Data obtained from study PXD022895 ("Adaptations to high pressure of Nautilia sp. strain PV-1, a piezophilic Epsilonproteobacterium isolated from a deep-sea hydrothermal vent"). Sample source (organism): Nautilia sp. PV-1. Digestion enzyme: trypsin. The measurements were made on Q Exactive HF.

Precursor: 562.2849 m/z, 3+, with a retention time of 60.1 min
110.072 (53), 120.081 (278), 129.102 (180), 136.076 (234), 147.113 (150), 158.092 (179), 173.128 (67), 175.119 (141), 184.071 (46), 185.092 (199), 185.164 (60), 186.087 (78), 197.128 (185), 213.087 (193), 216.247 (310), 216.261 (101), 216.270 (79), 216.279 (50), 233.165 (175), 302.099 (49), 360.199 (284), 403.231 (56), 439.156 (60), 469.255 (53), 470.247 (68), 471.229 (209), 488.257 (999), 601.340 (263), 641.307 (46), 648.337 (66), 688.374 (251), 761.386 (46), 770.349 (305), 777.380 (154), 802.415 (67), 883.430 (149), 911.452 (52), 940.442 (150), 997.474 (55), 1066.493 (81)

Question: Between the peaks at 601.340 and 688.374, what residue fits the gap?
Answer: It works out to 87.034, which fits serine (S) (residue mass 87.032).

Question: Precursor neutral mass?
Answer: Result 1683.833 Da; calc: (m/z − 1.00728) × 3.

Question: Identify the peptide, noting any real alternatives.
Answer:
* FIAHN(deam)GEINSIQANR - 0.95

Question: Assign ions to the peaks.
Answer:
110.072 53 imm. H
120.081 278 imm. F
129.102 180 n/a
136.076 234 n/a
147.113 150 n/a
158.092 179 y1-NH3
173.128 67 n/a
175.119 141 y1
184.071 46 n/a
185.092 199 n/a
185.164 60 n/a
186.087 78 int AN
197.128 185 n/a
213.087 193 n/a
216.247 310 n/a
216.261 101 n/a
216.270 79 n/a
216.279 50 n/a
233.165 175 a2
302.099 49 int N(deam)GE
360.199 284 y3
403.231 56 n/a
439.156 60 int HN(deam)GE
469.255 53 b4
470.247 68 y4-H2O
471.229 209 y4-NH3
488.257 999 y4
601.340 263 y5
641.307 46 b6
648.337 66 n/a
688.374 251 y6
761.386 46 n/a
770.349 305 b7
777.380 154 n/a
802.415 67 y7
883.430 149 b8
911.452 52 n/a
940.442 150 n/a
997.474 55 b9
1066.493 81 b10-H2O

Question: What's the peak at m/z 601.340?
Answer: The ion y5 accounts for m/z 601.340: the last 5 residues (IQANR), charge 1+.

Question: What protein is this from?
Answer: glutamate synthase (NADPH) (NAMH_1569, B9L6G9, Nautilia profundicola), residues 227 to 241.

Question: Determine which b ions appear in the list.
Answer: b4, b6, b7, b8 and b9.

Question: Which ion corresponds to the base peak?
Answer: Peak m/z 488.257 -> y4: the last 4 residues (QANR), charge 1+.